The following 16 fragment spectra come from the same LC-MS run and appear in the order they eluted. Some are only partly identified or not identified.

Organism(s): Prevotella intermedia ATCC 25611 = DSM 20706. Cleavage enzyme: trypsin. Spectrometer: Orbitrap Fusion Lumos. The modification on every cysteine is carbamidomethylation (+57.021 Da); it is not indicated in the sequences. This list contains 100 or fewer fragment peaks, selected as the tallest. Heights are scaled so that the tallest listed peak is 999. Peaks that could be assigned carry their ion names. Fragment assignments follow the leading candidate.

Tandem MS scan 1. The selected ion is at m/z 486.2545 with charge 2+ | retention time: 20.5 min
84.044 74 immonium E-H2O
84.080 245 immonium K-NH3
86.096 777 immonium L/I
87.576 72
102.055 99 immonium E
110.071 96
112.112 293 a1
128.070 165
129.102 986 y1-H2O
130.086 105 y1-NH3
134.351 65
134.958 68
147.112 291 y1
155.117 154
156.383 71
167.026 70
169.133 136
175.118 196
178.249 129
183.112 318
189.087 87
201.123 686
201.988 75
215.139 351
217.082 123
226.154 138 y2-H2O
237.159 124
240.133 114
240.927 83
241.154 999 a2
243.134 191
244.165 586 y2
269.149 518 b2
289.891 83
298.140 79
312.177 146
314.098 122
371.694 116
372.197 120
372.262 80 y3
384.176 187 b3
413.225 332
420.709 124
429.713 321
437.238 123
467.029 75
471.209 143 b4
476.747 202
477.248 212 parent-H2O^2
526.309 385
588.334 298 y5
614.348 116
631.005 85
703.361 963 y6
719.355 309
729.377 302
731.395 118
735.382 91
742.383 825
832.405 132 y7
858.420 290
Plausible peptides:
* (+26)-LEDSEKPK [0.70]
Neutral mass: 970.494 Da

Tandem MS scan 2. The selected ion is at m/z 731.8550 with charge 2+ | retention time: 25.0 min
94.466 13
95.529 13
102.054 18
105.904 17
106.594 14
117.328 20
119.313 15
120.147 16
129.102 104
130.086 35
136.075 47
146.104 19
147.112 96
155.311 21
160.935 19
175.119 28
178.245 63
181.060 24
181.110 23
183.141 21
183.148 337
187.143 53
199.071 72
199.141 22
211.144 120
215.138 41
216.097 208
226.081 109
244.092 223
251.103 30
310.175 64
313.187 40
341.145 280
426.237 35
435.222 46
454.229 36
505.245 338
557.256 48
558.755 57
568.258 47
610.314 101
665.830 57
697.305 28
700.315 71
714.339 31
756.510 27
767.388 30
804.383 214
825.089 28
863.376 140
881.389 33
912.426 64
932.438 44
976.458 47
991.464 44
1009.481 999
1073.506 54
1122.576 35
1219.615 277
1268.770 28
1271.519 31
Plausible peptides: none found
Neutral mass: 1461.695 Da

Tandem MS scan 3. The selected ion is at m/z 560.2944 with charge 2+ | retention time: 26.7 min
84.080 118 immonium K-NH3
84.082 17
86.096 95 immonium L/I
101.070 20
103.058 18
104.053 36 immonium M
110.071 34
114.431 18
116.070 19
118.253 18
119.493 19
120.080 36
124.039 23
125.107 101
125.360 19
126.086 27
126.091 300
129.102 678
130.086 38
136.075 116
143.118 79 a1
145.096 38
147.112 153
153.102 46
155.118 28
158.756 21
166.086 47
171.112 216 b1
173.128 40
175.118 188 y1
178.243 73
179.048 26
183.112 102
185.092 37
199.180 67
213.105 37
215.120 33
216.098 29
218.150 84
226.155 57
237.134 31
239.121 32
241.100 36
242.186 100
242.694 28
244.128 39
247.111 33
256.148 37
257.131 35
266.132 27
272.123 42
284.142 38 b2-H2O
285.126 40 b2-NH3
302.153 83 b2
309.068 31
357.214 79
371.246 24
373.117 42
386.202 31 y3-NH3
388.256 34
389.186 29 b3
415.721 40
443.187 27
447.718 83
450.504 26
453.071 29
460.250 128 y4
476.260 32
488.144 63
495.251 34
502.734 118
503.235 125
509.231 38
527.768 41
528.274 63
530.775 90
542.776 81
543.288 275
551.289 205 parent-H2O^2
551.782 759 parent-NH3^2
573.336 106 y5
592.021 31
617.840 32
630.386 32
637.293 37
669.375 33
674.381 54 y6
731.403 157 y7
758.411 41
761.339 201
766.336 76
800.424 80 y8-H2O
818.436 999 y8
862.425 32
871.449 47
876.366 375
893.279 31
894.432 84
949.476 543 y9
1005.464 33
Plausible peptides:
* (ac)-KMSGTIGVER [0.90]
Source protein: Large ribosomal subunit protein bL19 (rplS, A0A0S3UJ76); Neutral mass: 1118.574 Da

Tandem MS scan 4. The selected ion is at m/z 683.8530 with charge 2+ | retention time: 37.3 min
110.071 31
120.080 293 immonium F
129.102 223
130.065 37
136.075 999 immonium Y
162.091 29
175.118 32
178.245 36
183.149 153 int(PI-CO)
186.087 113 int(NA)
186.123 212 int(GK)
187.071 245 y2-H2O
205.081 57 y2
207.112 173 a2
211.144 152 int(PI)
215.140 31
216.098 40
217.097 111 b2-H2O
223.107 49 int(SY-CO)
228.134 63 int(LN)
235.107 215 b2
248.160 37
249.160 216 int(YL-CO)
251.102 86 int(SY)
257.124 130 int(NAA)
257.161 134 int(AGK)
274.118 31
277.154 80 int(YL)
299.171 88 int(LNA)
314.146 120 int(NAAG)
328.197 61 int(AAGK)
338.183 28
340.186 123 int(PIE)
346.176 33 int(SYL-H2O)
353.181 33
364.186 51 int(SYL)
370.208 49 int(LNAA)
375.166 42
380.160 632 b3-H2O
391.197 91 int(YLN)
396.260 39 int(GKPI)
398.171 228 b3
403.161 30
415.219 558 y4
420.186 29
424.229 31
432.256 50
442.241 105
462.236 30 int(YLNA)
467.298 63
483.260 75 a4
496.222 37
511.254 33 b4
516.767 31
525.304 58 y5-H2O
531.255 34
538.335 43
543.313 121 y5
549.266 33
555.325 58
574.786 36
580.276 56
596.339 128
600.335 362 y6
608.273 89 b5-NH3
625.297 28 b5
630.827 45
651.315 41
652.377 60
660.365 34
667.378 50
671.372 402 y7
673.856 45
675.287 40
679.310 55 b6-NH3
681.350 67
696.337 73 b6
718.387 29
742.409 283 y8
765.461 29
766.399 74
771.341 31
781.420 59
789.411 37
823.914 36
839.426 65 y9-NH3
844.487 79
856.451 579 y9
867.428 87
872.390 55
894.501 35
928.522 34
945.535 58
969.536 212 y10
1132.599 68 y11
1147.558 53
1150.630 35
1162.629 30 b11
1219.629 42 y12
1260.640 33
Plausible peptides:
* FSYLNAAGKPIEG [0.99]
Neutral mass: 1365.691 Da

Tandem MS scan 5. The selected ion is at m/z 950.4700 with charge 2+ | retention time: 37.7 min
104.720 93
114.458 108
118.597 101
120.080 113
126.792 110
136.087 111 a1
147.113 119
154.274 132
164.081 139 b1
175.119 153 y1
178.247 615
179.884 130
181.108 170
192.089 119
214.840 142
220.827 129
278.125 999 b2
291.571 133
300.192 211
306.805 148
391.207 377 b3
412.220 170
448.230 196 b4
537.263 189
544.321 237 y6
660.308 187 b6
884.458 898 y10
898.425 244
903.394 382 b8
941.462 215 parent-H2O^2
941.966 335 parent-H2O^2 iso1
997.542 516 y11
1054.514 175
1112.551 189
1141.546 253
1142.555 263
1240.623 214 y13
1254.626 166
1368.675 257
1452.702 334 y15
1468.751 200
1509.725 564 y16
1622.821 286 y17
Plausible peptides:
* (+26)-HNIGPDQDIPAGDVGVGGR [0.90]
Neutral mass: 1898.925 Da

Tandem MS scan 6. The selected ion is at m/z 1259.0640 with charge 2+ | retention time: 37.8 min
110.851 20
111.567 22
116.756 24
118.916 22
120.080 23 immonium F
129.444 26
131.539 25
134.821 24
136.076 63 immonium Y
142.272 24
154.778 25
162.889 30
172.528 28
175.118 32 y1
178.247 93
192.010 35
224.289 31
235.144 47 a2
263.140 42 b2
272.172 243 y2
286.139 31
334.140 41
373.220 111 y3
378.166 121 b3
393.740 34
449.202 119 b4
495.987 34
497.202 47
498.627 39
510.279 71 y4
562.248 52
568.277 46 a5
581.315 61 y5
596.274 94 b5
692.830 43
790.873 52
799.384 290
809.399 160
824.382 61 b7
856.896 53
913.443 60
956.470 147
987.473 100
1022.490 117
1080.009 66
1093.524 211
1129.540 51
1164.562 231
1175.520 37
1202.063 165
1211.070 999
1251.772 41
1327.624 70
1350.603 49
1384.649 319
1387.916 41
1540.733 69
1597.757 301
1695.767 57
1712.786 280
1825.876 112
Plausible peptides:
* YVDAFIDGGFGYTHYNN(deam)AHTPR as its M+1 isotope [0.60]
* YVDAFIDGGFGYTHYN(deam)NAHTPR as its M+1 isotope [0.15]
* YVDAFIDGGFGYTHYNNAHTPR as its M+2 isotope [0.15]
The 1 Da shift has two readings: isotope or deamidation.
Source protein: Uncharacterized protein (CLI71_09715, A0A2A6EDG3); Neutral mass: 2516.113 Da (M+1 peak)

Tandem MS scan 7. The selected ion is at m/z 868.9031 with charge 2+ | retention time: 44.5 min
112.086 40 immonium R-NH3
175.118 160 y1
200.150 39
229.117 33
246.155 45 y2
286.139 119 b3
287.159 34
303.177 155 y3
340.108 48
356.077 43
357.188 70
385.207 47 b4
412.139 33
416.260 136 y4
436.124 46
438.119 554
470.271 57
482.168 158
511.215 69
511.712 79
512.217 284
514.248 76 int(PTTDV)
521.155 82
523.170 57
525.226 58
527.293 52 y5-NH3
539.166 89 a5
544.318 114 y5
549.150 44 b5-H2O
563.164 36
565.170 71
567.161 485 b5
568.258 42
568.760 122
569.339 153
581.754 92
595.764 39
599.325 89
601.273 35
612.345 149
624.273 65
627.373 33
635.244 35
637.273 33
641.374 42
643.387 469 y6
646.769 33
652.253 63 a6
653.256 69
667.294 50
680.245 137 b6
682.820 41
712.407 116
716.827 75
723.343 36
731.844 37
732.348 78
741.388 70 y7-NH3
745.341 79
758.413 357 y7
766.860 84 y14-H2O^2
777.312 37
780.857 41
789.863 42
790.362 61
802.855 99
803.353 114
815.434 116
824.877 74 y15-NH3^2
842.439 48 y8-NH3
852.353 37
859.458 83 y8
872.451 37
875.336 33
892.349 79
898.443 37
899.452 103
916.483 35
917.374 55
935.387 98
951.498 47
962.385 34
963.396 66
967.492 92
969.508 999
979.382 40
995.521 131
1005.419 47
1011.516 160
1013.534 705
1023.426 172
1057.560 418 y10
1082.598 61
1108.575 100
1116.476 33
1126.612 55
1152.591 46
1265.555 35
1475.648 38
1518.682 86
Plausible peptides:
* ADVVEIPTTDVQLGAR with an iron(III) ion in place of three protons (+52.911 Da) (unlocalised) [0.90]
Neutral mass: 1735.792 Da

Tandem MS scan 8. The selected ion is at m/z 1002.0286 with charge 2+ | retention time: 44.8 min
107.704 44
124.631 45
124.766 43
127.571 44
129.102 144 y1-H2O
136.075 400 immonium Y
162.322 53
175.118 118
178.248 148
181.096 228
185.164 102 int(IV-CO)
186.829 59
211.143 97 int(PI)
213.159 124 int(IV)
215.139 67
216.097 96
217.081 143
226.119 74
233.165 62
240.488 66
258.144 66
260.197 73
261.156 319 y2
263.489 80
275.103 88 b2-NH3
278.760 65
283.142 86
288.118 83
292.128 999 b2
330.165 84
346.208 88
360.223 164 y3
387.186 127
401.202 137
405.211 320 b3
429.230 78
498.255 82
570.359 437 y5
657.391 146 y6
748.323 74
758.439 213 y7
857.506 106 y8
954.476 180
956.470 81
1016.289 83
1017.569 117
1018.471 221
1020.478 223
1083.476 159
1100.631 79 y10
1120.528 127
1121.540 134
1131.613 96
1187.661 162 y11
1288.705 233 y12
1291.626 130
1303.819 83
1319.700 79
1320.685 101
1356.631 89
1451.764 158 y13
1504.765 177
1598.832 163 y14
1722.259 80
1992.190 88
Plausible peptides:
* YQIFYTSSK(fo)VTSPIVNK [0.85]
* YQIFYTSS(fo)KVTSPIVNK [0.05]
These differ only in where the modification sits.
Neutral mass: 2002.043 Da

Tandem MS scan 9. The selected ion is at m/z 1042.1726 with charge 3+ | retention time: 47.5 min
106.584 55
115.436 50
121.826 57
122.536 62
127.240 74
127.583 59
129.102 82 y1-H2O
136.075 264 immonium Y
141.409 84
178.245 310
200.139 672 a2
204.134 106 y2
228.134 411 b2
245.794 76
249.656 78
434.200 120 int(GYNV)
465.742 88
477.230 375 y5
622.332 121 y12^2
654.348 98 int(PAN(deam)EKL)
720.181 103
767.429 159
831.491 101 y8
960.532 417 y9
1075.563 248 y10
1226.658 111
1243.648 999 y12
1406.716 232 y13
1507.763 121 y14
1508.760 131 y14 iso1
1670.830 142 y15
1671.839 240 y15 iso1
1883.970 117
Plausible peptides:
* NLTNSSSFGLGYNVYTYPAN(deam)EKLIGTDGK [0.90]
Neutral mass: 3123.496 Da

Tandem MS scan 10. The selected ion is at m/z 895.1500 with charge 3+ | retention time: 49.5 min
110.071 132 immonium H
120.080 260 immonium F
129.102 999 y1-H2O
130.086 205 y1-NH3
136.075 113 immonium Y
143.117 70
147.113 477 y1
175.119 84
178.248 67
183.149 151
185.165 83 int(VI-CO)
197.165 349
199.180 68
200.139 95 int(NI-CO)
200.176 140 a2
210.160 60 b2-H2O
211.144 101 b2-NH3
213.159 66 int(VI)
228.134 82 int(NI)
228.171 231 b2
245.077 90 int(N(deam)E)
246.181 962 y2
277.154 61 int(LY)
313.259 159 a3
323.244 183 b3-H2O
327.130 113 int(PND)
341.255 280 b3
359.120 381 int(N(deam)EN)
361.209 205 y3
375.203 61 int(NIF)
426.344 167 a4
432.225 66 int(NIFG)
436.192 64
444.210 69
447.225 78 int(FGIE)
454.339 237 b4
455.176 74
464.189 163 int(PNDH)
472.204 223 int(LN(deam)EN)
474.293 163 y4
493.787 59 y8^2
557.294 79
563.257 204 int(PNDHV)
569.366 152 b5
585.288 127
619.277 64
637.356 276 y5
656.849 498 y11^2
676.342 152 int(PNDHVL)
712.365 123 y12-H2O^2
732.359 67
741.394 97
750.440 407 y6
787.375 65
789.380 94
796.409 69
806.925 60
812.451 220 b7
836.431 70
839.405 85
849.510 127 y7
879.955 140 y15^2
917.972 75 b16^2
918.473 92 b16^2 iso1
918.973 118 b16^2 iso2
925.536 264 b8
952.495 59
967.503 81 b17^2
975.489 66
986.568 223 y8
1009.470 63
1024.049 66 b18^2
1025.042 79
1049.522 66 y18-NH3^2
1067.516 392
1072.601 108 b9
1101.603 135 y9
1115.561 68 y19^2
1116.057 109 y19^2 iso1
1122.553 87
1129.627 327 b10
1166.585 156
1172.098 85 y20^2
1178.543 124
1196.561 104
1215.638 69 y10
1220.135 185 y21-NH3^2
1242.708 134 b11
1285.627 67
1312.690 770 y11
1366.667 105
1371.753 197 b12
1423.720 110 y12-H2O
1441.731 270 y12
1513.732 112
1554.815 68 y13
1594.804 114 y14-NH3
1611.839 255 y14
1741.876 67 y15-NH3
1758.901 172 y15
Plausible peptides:
* KVILN(deam)ENIFGIEPNDHVLYLDVK [0.95]
Source protein: Large ribosomal subunit protein uL4 (rplD, A0A0S3UJA6); Neutral mass: 2682.428 Da

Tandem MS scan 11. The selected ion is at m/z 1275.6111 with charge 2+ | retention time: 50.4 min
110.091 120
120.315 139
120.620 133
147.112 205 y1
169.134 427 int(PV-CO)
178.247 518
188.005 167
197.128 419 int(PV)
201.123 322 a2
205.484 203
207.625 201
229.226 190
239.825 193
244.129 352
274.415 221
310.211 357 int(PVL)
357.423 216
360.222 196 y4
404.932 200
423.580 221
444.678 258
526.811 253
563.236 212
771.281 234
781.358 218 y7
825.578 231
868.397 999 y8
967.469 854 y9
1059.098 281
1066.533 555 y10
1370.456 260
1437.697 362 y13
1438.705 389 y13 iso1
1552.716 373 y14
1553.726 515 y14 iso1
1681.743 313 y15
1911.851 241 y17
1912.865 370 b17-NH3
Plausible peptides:
* EVTPVLTEEN(deam)GQWVVSCNFGGVK [0.90]
Neutral mass: 2549.208 Da

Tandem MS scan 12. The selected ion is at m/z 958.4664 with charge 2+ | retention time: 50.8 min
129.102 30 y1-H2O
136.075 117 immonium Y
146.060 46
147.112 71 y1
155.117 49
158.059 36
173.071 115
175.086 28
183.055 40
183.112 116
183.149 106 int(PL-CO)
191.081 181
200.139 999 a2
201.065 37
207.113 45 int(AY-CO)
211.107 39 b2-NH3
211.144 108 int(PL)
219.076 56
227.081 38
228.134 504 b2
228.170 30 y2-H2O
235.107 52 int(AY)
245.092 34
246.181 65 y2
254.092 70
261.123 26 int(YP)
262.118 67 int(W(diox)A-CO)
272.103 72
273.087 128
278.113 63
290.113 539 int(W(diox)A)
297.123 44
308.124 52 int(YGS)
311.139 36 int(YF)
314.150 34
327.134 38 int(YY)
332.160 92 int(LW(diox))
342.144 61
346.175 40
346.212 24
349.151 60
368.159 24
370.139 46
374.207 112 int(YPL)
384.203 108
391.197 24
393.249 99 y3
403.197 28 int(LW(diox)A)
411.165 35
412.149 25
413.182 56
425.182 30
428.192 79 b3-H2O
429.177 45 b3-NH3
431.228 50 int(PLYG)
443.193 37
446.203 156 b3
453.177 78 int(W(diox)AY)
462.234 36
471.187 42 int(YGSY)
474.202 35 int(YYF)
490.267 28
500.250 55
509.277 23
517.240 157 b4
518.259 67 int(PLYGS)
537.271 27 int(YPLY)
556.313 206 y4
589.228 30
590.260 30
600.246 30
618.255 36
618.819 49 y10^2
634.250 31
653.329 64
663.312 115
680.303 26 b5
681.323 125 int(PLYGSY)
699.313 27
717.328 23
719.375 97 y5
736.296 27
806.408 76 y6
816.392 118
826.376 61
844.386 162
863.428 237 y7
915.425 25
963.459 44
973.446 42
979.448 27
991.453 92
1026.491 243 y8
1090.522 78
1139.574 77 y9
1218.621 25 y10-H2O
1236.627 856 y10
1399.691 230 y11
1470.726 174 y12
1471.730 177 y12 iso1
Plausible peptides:
* NLW(diox)AYPLYGSYYFVK [0.90]
Neutral mass: 1914.918 Da

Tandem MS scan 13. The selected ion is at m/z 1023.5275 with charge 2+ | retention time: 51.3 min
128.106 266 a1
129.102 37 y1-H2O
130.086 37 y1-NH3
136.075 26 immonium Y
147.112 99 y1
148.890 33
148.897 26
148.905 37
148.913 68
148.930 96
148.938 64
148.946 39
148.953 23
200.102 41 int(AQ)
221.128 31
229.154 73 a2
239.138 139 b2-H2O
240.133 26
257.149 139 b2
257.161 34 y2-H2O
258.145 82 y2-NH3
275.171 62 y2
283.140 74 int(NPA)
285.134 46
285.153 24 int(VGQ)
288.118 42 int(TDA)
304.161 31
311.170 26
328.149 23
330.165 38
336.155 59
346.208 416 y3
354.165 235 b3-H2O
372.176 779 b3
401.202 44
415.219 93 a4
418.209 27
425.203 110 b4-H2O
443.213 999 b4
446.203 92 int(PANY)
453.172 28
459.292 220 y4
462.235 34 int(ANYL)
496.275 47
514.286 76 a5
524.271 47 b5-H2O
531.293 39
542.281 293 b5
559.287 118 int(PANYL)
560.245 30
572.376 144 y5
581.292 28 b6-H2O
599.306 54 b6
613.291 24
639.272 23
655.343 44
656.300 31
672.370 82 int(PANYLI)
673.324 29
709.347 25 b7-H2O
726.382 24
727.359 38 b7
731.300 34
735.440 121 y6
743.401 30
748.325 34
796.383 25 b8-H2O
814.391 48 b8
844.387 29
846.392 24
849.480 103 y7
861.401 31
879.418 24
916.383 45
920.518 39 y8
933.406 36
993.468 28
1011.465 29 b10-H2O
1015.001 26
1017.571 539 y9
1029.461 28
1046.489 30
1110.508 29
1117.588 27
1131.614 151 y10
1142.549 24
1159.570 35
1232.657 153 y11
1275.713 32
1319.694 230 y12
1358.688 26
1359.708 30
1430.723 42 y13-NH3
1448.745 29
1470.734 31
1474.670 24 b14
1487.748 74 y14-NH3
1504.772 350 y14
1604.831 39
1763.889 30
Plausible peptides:
* (ac)-ITDAVGQSTNPANYLIAQK [0.75]
Neutral mass: 2045.040 Da

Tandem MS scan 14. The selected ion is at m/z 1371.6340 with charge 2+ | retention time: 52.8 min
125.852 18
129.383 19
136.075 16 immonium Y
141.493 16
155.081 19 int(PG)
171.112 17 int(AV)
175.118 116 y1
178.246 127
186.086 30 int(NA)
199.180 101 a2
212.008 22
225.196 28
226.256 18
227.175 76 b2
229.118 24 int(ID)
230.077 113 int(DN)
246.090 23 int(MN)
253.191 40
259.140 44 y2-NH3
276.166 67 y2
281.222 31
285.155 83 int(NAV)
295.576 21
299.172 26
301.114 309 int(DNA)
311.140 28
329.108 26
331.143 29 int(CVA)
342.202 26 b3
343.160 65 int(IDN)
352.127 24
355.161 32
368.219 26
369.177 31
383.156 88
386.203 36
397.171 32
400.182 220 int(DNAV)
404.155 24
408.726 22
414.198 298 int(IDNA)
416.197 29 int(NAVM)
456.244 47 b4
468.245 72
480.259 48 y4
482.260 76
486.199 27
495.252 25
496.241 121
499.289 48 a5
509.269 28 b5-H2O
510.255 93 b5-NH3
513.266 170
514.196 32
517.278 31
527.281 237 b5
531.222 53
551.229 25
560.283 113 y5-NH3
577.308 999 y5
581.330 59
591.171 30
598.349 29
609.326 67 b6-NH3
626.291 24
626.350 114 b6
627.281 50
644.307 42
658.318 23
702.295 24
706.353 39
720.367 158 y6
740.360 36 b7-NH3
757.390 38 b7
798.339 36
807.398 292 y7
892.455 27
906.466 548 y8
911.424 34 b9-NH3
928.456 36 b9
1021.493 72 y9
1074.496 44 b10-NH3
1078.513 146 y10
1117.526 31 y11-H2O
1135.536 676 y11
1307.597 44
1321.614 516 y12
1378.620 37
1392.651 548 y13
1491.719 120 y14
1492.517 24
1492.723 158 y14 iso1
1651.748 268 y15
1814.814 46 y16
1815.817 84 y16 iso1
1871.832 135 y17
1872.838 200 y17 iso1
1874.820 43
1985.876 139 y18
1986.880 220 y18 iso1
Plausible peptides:
* IIDNAVMNGYCVAWGGDVSE(me)PGFTR [0.90]
Neutral mass: 2741.253 Da

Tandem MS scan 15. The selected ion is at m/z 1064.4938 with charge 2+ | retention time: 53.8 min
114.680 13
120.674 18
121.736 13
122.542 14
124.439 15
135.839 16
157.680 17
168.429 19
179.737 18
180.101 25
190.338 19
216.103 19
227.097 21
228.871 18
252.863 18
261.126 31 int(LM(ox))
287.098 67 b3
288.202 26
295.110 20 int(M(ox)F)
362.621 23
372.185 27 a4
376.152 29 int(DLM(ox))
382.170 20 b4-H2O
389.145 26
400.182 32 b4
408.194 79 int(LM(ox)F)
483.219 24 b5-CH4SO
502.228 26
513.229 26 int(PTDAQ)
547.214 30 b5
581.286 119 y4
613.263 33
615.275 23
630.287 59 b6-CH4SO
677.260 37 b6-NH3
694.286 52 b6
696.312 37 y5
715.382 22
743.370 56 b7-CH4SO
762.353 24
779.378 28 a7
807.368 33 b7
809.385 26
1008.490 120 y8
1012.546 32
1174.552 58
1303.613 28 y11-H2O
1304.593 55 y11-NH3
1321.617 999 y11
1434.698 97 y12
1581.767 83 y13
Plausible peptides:
* GNDLM(ox)FIPTDAQIDQMRF [0.99]
Neutral mass: 2126.973 Da

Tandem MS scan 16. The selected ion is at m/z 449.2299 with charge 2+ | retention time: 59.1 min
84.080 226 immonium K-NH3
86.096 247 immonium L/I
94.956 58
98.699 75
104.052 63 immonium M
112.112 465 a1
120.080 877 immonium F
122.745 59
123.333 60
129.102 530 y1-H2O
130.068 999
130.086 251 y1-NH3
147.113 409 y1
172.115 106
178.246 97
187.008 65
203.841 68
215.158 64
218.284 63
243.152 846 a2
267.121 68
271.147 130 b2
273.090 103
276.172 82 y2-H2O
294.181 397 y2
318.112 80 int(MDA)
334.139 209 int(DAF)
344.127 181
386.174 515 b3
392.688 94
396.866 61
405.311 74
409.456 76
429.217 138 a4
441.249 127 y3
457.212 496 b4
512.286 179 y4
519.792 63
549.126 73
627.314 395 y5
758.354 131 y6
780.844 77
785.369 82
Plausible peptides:
* (+26)-IMDAFFK [0.90]
Neutral mass: 896.445 Da